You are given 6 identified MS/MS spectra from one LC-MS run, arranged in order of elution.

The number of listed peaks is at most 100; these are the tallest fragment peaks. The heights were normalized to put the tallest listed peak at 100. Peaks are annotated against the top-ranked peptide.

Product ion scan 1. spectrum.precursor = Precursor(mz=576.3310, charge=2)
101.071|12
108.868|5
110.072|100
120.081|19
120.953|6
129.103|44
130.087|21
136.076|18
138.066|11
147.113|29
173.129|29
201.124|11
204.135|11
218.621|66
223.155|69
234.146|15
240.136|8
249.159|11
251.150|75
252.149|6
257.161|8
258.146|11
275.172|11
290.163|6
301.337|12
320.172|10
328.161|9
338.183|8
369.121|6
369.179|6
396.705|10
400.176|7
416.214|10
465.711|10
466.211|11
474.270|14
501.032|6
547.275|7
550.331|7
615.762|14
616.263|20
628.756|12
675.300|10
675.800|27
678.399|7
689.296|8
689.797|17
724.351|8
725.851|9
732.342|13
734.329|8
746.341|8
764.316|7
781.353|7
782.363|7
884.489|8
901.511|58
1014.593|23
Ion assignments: 147.113 = y(1) +K | 275.172 = y(2) +Q | 474.270 = y(4) +AQ | 901.511 = y(8) | 1014.593 = y(9) +L | 251.150 = b(2) +HL | 338.183 = b(3) +S | 550.331 = b(5) +VL | 678.399 = b(6) +Q | 129.103 = y(1)-H2O | 130.087 = y(1)-NH3 | 257.161 = y(2)-H2O | 258.146 = y(2)-NH3 | 884.489 = y(8)-NH3 | 320.172 = b(3)-H2O | 223.155 = a(2) | 173.129 = int LS-CO | 201.124 = int LS | 328.161 = int QAQ | 101.071 = Q immonium | 110.072 = H immonium
Putative peptide: HLSVLQAQQK
Probability: 0.99
Other possibilities: -
Mods: none | Matched intensity: 56% | Bonds covered: 7 of 9 | Precursor neutral mass: 1150.647 Da

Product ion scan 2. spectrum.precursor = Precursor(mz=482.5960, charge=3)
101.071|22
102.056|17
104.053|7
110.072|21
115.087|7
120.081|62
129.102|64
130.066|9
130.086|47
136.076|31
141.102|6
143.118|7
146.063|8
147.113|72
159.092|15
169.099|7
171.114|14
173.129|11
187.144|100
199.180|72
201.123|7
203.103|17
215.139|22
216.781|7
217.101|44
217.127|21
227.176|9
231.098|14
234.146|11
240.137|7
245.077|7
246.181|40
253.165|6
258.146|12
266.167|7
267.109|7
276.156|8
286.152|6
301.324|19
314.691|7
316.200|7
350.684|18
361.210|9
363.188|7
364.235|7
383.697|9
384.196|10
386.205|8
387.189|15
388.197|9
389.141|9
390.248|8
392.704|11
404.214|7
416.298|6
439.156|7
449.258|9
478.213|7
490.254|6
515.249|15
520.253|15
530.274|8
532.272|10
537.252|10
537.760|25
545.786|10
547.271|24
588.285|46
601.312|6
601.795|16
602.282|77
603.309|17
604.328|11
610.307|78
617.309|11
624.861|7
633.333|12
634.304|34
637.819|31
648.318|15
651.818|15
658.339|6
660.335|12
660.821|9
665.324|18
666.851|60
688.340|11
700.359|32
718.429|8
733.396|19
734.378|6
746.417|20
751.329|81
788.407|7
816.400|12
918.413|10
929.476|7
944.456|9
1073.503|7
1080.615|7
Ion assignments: 147.113 = y(1) +K | 276.156 = y(2) +E | 404.214 = y(3) +Q | 532.272 = y(4) +Q | 603.309 = y(5) +A | 700.359 = y(6) +P | 350.684 = y(6)++ | 545.786 = y(9)++ +RFS | 610.307 = y(10)++ +E | 666.851 = y(11)++ +I | 227.176 = b(2) +LI | 746.417 = b(6) | 129.102 = y(1)-H2O | 130.086 = y(1)-NH3 | 258.146 = y(2)-H2O | 130.066 = y(2)-NH3++ | 386.205 = y(3)-H2O | 387.189 = y(3)-NH3 | 515.249 = y(4)-NH3 | 601.795 = y(10)-NH3++ | 658.339 = y(11)-NH3++ | 199.180 = a(2) | 718.429 = a(6) | 520.253 = int ERFS | 101.071 = Q immonium | 102.056 = E immonium | 120.081 = F immonium
Putative peptide: LIERFSPAQQEK
Probability: 0.99
Other possibilities: -
Mods: none | Matched intensity: 39% | Bonds covered: 9 of 11 | Precursor neutral mass: 1444.766 Da

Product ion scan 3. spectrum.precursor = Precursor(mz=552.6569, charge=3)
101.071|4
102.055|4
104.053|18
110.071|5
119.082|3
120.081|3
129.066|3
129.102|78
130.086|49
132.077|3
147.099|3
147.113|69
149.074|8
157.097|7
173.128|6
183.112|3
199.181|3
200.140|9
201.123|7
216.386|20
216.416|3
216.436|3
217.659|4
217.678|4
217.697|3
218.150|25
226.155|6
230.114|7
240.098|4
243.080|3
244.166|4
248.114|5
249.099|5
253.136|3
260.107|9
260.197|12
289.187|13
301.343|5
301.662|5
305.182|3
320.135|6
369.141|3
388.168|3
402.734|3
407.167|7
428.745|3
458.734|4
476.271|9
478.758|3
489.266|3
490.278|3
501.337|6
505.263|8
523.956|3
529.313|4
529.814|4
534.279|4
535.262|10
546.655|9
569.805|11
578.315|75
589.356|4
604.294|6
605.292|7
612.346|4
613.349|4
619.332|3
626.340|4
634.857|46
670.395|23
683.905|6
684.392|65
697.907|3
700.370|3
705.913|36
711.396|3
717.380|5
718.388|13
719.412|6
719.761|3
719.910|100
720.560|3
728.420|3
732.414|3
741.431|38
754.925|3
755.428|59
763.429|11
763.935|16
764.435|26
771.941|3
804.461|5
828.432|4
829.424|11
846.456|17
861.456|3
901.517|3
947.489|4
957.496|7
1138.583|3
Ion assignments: 147.113 = y(1) +K | 218.150 = y(2) +A | 289.187 = y(3) +A | 501.337 = y(5) +LV | 728.420 = y(13)++ | 771.941 = y(14)++ +S | 201.123 = b(2) +IS | 700.370 = b(6) | 428.745 = b(7)++ +R | 578.315 = b(10)++ +ALD | 634.857 = b(11)++ +L | 684.392 = b(12)++ +V | 719.910 = b(13)++ +A | 755.428 = b(14)++ +A | 129.102 = y(1)-H2O | 130.086 = y(1)-NH3 | 200.140 = y(2)-H2O | 719.412 = y(13)-H2O++ | 763.429 = y(14)-NH3++ | 183.112 = b(2)-H2O | 569.805 = b(10)-NH3++ | 626.340 = b(11)-NH3++ | 711.396 = b(13)-NH3++ | 173.128 = a(2) | 546.655 = parent-H2O+++ | 230.114 = int TQ | 101.071 = Q immonium | 763.935 = y(14)-NH3++ M+1 | 764.435 = y(14)-NH3++ M+2
Putative peptide: ISTQNRRALDLVAAK
Probability: 0.99
Other possibilities: -
Mods: none | Matched intensity: 61% | Bonds covered: 9 of 14 | Precursor neutral mass: 1654.949 Da

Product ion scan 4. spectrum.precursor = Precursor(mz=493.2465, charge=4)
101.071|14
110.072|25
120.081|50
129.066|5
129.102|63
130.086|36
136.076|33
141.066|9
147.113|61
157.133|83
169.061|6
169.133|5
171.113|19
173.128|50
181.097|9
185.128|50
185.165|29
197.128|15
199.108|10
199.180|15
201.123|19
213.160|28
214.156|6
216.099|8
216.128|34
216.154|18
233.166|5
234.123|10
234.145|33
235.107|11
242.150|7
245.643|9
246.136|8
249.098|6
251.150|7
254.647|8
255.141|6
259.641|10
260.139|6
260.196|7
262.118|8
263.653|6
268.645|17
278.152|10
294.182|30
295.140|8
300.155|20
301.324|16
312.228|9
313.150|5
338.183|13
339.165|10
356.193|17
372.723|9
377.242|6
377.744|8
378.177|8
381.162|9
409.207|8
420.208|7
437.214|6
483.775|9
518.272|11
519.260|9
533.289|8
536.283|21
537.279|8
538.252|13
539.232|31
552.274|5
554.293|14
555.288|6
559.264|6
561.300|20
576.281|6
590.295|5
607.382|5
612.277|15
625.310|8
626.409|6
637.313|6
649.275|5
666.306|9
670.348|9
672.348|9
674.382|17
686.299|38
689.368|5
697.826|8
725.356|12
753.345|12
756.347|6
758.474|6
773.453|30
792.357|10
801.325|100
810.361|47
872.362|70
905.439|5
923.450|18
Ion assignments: 147.113 = y(1) +K | 234.145 = y(2) +S | 420.208 = y(4) +AD | 533.289 = y(5) +L | 670.348 = y(6) +H | 697.826 = y(12)++ | 576.281 = b(5) | 129.102 = y(1)-H2O | 130.086 = y(1)-NH3 | 169.061 = b(2)-NH3 | 559.264 = b(5)-NH3 | 101.071 = Q immonium | 110.072 = H immonium | 120.081 = F immonium | 136.076 = Y immonium
Putative peptide: ANSRFATNFYQHLADSK
Probability: 0.90
Other possibilities: -
Mods: none | Matched intensity: 22% | Bonds covered: 6 of 16 | Precursor neutral mass: 1968.957 Da
Further peaks fit a co-eluting peptide: QINPTLGSQEDFK (3+), giving 242.150 = b(2) | 294.182 = y(2) | 356.193 = b(3) | 409.207 = y(3) | 538.252 = y(4) | 554.293 = b(5) | 666.306 = y(5) | 810.361 = y(7)

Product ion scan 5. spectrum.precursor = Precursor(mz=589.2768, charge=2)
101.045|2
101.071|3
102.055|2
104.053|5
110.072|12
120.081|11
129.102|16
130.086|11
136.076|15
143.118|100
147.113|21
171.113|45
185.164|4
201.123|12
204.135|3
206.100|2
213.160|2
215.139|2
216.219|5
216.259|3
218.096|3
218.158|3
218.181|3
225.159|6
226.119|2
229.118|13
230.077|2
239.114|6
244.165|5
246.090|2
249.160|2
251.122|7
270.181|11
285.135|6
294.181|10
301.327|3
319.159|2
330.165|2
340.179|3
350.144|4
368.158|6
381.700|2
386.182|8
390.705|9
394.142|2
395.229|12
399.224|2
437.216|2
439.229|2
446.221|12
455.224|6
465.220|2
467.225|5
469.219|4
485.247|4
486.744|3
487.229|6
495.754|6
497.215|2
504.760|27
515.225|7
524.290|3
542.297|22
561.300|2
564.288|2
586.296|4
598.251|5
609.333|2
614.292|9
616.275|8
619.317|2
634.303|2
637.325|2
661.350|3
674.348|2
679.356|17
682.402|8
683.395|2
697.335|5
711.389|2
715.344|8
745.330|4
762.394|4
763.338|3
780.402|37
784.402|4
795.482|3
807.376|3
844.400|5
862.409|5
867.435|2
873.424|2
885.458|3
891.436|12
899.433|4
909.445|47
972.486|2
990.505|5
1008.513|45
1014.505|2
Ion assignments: 147.113 = y(1) +K | 485.247 = y(4) +SHN | 784.402 = y(6) +WI | 899.433 = y(7) +D | 394.142 = b(3) +MFD | 129.102 = y(1)-H2O | 130.086 = y(1)-NH3 | 251.122 = a(2) | 104.053 = M immonium | 110.072 = H immonium | 120.081 = F immonium
Putative peptide: MFDWISHNK
Probability: 0.90
Other possibilities: -
Mods: none | Matched intensity: 12% | Bonds covered: 4 of 8 | Precursor neutral mass: 1176.539 Da

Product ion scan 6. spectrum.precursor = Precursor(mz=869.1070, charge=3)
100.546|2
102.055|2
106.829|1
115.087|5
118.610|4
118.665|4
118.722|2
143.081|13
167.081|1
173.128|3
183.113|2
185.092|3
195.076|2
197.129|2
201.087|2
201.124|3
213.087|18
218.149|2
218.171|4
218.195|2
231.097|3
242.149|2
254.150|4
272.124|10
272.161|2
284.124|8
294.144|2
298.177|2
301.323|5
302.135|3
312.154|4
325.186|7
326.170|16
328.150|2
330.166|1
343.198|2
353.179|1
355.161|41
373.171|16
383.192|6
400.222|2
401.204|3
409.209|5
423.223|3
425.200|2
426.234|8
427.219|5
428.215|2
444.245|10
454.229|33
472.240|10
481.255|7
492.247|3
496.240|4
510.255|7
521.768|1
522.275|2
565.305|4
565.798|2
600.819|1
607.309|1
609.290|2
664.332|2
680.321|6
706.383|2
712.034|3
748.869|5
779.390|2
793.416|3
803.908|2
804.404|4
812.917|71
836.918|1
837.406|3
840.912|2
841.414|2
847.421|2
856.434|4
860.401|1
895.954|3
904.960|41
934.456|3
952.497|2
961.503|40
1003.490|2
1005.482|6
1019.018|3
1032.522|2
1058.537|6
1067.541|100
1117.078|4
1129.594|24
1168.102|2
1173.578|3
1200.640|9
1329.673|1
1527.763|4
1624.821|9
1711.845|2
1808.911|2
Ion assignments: 706.383 = y(6) | 793.416 = y(7) +S | 961.503 = y(9) +PA | 481.255 = y(9)++ | 1129.594 = y(11) +PA | 565.305 = y(11)++ | 1200.640 = y(12) +A | 600.819 = y(12)++ | 1329.673 = y(13) +E | 1527.763 = y(15) +PT | 1624.821 = y(16) +P | 812.917 = y(16)++ | 1711.845 = y(17) +S | 856.434 = y(17)++ | 1808.911 = y(18) +P | 904.960 = y(18)++ | 1019.018 = y(20)++ +DL | 1067.541 = y(21)++ +P | 1117.078 = y(22)++ +V | 143.081 = b(2) +AA | 272.124 = b(3) +E | 373.171 = b(4) +T | 472.240 = b(5) +V | 847.421 = y(8)-NH3 | 803.908 = y(16)-H2O++ | 804.404 = y(16)-NH3++ | 895.954 = y(18)-H2O++ | 952.497 = y(19)-H2O++ | 1058.537 = y(21)-H2O++ | 355.161 = b(4)-H2O | 454.229 = b(5)-H2O | 779.390 = b(8)-H2O | 115.087 = a(2) | 444.245 = a(5) | 167.081 = int PS-H2O | 173.128 = int TV-CO | 183.113 = int TV-H2O | 185.092 = int PS | 197.129 = int VP | 201.087 = int AE | 201.124 = int TV | 213.087 = int PD | 231.097 = int ET | 284.124 = int AET-H2O | 298.177 = int TVP | 302.135 = int AET | 312.154 = int VPD | 326.170 = int PDL | 328.150 = int PTE | 330.166 = int ETV | 383.192 = int SPPT | 401.204 = int AETV | 423.223 = int PDLP | 425.200 = int PPTE | 427.219 = int ETVP | 496.240 = int PPTEA | 510.255 = int PDLPS | 607.309 = int PDLPSP | 609.290 = int PSPPTE | 102.055 = E immonium
Putative peptide: AAETVPDLPSPPTEAPAPASNTSTRK
Probability: 0.99
Other possibilities: -
Mods: none | Matched intensity: 84% | Bonds covered: 15 of 25 | Precursor neutral mass: 2604.299 Da

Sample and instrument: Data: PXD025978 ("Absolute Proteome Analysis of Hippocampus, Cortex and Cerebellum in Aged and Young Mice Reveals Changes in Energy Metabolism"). The sample comes from Mus musculus. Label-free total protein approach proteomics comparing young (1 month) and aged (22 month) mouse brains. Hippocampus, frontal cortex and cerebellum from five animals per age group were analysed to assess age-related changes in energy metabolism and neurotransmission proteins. The enzyme used for digestion was trypsin. Instrument = Q Exactive HF; fragmentation = HCD.